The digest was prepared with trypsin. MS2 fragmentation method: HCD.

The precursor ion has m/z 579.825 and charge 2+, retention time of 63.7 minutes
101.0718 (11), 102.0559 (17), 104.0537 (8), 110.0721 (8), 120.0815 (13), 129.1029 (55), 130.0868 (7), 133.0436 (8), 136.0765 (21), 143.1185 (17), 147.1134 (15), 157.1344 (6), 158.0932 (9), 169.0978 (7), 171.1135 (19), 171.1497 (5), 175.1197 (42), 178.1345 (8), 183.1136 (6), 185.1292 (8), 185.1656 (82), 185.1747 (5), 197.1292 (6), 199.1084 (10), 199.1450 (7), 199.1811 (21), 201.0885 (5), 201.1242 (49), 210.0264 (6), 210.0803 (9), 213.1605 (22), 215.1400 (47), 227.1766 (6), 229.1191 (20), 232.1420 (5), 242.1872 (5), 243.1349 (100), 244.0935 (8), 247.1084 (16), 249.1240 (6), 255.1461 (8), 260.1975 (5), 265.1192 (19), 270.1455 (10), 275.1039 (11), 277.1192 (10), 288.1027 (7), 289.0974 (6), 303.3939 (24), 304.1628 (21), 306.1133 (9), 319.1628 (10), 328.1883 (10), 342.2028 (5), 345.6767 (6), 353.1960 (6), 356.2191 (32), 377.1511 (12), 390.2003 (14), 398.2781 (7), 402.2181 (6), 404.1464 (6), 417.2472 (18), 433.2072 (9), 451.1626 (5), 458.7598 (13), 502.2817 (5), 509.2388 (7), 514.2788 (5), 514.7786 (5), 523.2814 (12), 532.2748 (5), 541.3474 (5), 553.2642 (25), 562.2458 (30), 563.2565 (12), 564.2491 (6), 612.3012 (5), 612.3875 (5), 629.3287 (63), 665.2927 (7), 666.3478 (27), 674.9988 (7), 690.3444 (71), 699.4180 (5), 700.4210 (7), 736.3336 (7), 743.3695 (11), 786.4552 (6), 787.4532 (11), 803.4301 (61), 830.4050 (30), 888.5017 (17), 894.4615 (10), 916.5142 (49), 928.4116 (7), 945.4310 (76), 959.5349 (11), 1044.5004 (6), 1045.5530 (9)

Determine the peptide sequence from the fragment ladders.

For the precursor at m/z 579.825 in charge state 2+, the neutral mass is 1157.635 Da.

y fragments, read from the C-terminus, starting with one water and one proton (19.018):
y1 175.1197: +156.1019 = R
y2 304.1628: +129.0431 = E
y3 433.2072: +129.0444 = E
y4 562.2458: +129.0386 = E
y5 690.3444: +128.0986 = K
y6 803.4301: +113.0857 = L/I
y7 916.5142: +113.0841 = L/I
y8 1045.5530: +129.0388 = E
Remaining mass between the last y ion and MH+: 113.09 = L/I

b series, N-terminal end first, starting from the mass of a proton (1.007):
b2 243.1349: +242.1276 = perhaps E + L/I, or K + N (order unknown)
b3 356.2191: +113.0842 = L/I

The sequence assigned to this spectrum is IEIIKEEER, and its computed mass is 1157.629 Da. These steps cannot tell L from I.

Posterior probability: 99%
Labelled peaks:
102.0559	immonium E
158.0932	y1-NH3
175.1197	y1
215.1400	a2
243.1349	b2
304.1628	y2
345.6767	y5²⁺
356.2191	b3
402.2181	y6²⁺
433.2072	y3
458.7598	y7²⁺
514.2788	y8-H2O²⁺
514.7786	y8-H2O²⁺ 13C
523.2814	y8²⁺
562.2458	y4
690.3444	y5
803.4301	y6
916.5142	y7
1045.5530	y8
Probable co-eluting peptide: LVDSNPDIER (2+), giving b2 213.1605, b3 328.1883, y3 417.2472, y4 532.2748, y5 629.3287, y6 743.3695, y7 830.4050, y8 945.4310, y9 1044.5004